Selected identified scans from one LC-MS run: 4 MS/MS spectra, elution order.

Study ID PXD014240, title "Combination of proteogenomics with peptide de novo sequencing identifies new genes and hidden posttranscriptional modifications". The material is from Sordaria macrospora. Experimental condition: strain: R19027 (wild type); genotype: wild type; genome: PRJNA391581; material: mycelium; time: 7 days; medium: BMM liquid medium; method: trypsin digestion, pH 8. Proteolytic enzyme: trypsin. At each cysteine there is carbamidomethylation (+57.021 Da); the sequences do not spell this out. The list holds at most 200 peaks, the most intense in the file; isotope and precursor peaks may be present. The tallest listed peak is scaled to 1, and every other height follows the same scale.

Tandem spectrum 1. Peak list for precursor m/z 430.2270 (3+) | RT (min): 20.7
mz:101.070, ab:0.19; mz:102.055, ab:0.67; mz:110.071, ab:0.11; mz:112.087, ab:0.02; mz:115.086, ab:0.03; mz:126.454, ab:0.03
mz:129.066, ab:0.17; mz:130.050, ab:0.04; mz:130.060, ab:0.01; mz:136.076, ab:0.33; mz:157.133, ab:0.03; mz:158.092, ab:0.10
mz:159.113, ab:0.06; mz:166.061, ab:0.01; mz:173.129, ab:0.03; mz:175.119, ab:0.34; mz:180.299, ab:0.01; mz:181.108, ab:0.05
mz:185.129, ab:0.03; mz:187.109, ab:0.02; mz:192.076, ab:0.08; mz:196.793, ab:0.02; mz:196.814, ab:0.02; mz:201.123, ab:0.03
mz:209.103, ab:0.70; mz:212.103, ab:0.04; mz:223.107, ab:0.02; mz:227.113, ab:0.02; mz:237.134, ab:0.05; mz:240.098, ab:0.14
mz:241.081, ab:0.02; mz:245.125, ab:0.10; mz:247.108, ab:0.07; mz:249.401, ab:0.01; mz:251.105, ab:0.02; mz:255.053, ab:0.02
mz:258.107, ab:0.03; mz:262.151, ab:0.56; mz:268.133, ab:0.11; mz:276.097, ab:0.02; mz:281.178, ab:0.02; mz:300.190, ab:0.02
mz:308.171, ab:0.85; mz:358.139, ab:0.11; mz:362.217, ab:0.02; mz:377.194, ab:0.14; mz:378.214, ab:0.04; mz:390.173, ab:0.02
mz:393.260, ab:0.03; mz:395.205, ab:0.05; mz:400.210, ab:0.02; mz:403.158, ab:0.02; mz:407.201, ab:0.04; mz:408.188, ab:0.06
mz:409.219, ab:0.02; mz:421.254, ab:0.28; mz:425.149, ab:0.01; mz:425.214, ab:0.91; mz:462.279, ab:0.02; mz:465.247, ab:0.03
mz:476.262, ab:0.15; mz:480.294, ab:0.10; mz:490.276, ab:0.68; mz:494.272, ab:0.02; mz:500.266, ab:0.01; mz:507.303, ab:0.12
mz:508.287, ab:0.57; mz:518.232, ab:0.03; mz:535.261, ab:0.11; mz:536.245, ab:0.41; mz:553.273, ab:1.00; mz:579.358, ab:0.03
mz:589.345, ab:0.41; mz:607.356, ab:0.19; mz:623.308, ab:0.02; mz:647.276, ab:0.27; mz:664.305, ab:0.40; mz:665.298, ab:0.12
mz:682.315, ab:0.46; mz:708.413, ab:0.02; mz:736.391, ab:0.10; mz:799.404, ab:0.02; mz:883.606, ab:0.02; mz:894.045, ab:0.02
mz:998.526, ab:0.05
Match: AHVLSVEQYSR [high, 99%]
Protein: Pyrimidine-specific carbamoyl phosphate synthase-aspartate carbamoyl transferase (SMACR_00930, A0A8S8ZWV7); Residues the ladder does not order: A1-H2
Fragment matches:
y4 553.27
y3 425.21
b3 308.17
b2 209.10
b5-H2O 490.28
immonium E 102.06
b5 508.29
y2 262.15
y5 682.32
b6-H2O 589.35
y4-NH3 536.25
y5-H2O 664.31
y1 175.12
immonium Y 136.08
b4 421.25
b6 607.36
immonium Q 101.07
internal-EQ-H2O 240.10
y4-H2O 535.26
y4-H2O++ 268.13
immonium H 110.07
y2-NH3 245.13
b7 736.39
a5 480.29
y1-NH3 158.09
y3-NH3 408.19
internal-SV-CO 159.11
a2 181.11
internal-HV 237.13
y3-H2O 407.20
internal-LS-CO 173.13
internal-LS 201.12
internal-EQ 258.11
a4 393.26
a6 579.36
immonium R-NH3 112.09
internal-SV 187.11
internal-VLS 300.19

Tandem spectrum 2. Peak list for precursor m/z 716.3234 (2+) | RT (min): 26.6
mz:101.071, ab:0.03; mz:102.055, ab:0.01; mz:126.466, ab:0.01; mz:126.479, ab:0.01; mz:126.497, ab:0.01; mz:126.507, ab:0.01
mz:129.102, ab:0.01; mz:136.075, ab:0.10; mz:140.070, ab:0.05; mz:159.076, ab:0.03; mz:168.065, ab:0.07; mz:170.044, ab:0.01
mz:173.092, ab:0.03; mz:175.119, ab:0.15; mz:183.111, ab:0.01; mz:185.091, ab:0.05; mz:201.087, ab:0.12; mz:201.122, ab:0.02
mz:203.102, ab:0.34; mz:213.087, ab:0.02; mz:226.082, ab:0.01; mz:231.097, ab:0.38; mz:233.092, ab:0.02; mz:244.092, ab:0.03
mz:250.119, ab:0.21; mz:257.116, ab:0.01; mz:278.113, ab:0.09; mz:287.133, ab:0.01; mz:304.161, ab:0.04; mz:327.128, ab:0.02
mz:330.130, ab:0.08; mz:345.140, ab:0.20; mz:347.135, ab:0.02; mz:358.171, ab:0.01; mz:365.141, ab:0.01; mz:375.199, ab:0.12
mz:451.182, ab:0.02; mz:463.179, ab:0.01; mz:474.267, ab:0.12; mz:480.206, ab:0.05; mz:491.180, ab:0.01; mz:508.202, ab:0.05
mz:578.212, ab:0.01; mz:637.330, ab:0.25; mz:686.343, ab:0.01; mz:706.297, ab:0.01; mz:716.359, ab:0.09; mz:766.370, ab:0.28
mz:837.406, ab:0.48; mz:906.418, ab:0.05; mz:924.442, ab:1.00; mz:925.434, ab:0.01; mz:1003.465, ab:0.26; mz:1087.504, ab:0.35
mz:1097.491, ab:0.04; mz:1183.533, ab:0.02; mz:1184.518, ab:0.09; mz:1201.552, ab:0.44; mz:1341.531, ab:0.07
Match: TENYSAEYVAER [high, 99%]
Protein: Zinc finger ZPR1-type domain-containing protein (SMACR_06257, A0A8S8ZHM8); Residues the ladder does not order: T1-E2
Fragment matches:
y8 924.44
y7 837.41
y10 1201.55
b2 231.10
y9 1087.50
a2 203.10
y6 766.37
y5 637.33
internal-NY-CO 250.12
b3 345.14
y1 175.12
y4 474.27
y3 375.20
immonium Y 136.08
internal-NY 278.11
y10-NH3 1184.52
a4 480.21
b4 508.20
y2 304.16
internal-EN 244.09
internal-SA 159.08
y10-H2O 1183.53
b3-H2O 327.13
internal-YSAE 451.18
b2-H2O 213.09
internal-EN-H2O 226.08
immonium E 102.06
b5-NH3 578.21
b4-NH3 491.18
y2-NH3 287.13
y3-NH3 358.17
Probable co-eluting peptide: AEEVPTVETDEGR, charge 2, m/z 716.33; its peaks: b2 201.09, b3 330.13, y6 706.30, y8 906.42, y9 1003.47

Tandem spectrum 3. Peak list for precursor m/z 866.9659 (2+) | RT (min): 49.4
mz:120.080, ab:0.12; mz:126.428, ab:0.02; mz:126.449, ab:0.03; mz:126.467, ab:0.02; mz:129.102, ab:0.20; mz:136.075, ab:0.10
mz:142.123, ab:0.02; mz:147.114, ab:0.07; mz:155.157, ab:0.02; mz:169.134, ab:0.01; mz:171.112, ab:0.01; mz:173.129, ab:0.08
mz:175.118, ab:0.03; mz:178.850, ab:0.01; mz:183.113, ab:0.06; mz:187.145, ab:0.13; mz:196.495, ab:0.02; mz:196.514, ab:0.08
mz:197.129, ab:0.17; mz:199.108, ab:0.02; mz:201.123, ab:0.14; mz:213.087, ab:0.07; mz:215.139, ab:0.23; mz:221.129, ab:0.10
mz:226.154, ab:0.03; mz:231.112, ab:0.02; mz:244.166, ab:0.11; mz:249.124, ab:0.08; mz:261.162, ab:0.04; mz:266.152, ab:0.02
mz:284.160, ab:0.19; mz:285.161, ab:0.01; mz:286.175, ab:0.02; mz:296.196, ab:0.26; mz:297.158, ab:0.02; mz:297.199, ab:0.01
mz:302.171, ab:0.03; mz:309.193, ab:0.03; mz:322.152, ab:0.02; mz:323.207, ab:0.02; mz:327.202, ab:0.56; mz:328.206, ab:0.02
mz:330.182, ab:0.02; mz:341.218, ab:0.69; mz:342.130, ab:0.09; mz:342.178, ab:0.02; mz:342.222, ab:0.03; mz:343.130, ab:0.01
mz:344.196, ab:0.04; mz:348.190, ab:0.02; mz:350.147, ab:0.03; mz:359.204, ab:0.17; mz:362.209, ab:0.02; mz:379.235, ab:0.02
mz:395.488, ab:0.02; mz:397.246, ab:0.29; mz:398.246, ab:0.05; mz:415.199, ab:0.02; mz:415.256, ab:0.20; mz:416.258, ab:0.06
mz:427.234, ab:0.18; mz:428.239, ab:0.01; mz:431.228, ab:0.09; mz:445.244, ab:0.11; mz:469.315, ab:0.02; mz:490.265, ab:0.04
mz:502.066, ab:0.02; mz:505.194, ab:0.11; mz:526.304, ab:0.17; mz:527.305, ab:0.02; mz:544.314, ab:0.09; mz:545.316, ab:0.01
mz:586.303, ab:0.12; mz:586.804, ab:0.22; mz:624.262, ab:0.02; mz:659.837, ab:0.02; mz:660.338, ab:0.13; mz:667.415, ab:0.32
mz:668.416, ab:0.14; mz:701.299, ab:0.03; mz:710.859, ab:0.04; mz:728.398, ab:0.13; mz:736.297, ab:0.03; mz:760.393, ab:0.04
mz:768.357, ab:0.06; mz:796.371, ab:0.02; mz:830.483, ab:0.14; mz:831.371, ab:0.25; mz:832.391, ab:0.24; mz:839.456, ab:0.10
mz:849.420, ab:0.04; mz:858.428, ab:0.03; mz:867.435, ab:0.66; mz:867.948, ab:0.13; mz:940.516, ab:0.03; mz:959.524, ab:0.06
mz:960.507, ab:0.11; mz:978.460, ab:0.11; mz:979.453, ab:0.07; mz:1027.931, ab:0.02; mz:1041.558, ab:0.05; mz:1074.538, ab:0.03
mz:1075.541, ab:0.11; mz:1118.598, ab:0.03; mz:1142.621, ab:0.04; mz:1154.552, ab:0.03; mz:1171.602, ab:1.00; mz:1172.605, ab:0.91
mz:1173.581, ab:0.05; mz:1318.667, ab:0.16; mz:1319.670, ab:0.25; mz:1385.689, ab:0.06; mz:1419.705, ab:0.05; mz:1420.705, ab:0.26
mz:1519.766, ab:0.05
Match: LTVTFPDEYPTKPPK [high, 99%]
Protein: SUMO-conjugating enzyme UBC9 (SMACR_05584, A0A8S8ZFI8); Residues the ladder does not order: L1-T2, P10-T11
Fragment matches:
y10 1171.60
y10 isotope 1172.61
y3 341.22
internal-PTK 327.20
y6 667.42
b4-H2O 397.25
b3-H2O 296.20
y11 isotope 1319.67
b2 215.14
y1-H2O 129.10
b4 415.26
internal-TVT-H2O 284.16
b2-H2O 197.13
y11 1318.67
internal-TV 201.12
y7 830.48
y6 isotope 668.42
a2 187.15
y10++ 586.30
immonium F 120.08
y2 244.17
internal-PDEY 505.19
internal-VTFP 445.24
immonium Y 136.08
internal-TF-CO 221.13
internal-PDE 342.13
b5-H2O 544.31
internal-TV-CO 173.13
internal-TF 249.12
internal-PD 213.09
y1 147.11
b4 isotope 416.26
y8 959.52
internal-TV-H2O 183.11
b4-H2O isotope 398.25
y12 1419.71
internal-YPTK 490.27
y9 1074.54
internal-TVT 302.17
internal-PTK-H2O 309.19
y3 isotope 342.22
y2-H2O 226.15
internal-TF-H2O 231.11
y11++ 659.84
y4 469.32
y3-H2O 323.21
internal-PT 199.11
internal-VTF 348.19
internal-PTK isotope 328.21
internal-VTF-H2O 330.18
internal-PT-CO 171.11
b3-H2O isotope 297.20
internal-TVT-H2O isotope 285.16
b5-H2O isotope 545.32
internal-PDE isotope 343.13

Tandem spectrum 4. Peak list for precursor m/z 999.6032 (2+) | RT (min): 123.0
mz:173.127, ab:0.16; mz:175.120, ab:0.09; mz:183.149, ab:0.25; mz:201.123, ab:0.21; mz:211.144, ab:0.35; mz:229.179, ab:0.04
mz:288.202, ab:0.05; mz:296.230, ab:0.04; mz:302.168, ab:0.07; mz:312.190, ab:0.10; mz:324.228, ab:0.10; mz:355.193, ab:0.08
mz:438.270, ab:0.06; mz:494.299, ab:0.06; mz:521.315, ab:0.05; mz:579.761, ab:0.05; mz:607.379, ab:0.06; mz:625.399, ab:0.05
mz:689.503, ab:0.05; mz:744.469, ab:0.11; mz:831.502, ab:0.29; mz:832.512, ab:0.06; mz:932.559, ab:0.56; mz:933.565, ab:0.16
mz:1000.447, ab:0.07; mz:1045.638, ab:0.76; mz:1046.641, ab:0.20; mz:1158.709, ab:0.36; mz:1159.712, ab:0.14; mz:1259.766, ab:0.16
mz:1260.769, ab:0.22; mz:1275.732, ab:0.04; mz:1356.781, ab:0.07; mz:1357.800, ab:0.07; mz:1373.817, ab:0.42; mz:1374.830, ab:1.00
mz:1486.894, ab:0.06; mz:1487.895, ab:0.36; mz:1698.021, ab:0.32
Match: SITPLINTLLTSPLFVLR [high, 99%]
Protein: nicotinamidase (SMACR_01393, A0A8S8ZUH5); Residues the ladder does not order: S1-I2, P4-L5, P13-V16
Fragment matches:
y9 1045.64
y8 932.56
y12 1373.82
y10 1158.71
internal-PL 211.14
y7 831.50
internal-PL-CO 183.15
y11 isotope 1260.77
b2 201.12
y9 isotope 1046.64
y8 isotope 933.57
y11 1259.77
a2 173.13
y10 isotope 1159.71
y6 744.47
internal-PLI 324.23
internal-ITP 312.19
y1 175.12
b3 302.17
y12-NH3 1356.78
b5-H2O 494.30
b6-H2O 607.38
y7 isotope 832.51
internal-PLIN 438.27
y13 1486.89
y2 288.20
b6 625.40